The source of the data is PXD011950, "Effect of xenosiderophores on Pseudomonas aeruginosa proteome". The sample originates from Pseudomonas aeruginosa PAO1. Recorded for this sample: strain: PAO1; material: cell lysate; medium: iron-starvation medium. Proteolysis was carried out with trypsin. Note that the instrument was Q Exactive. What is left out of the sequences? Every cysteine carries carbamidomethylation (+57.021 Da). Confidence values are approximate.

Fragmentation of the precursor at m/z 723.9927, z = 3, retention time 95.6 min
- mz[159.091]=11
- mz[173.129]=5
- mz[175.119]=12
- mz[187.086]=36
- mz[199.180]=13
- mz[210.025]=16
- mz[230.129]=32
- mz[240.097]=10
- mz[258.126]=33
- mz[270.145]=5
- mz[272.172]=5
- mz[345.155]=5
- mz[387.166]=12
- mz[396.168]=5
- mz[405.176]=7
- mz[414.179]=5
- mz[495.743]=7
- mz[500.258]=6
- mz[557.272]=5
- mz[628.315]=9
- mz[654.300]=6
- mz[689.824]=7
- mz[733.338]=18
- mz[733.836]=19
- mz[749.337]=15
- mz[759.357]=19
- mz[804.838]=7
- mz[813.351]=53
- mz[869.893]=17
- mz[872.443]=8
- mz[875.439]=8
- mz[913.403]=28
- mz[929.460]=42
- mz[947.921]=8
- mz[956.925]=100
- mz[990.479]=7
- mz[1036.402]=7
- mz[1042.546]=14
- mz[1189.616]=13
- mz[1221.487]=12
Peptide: AWSSICSATTDDEQRWTR - confident, 99%
Mass error: +0.8 ppm
Matched intensity: 59%
Backbone bonds with an ion: 11 of 17
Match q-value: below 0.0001
Source protein: Pyoverdine synthetase D (pvdD, Q9I182)
Location: 2317-2334
Protein's organism: Pseudomonas aeruginosa
Measured neutral mass: 2168.956 Da
What each peak is: 159.091 [Imm-W], 175.119 [y1], 230.129 [a2], 258.126 [b2], 345.155 [b3], 414.179 [b4-H2O], 495.743 [y7++], 654.300 [y10++], 689.824 [y11++], 733.338 [y12++], 733.836 [y12++ M+1], 804.838 [y13-NH3++], 813.351 [y13++], 869.893 [y14++], 875.439 [y6], 913.403 [y15++], 947.921 [b16++], 956.925 [y16++], 990.479 [y7]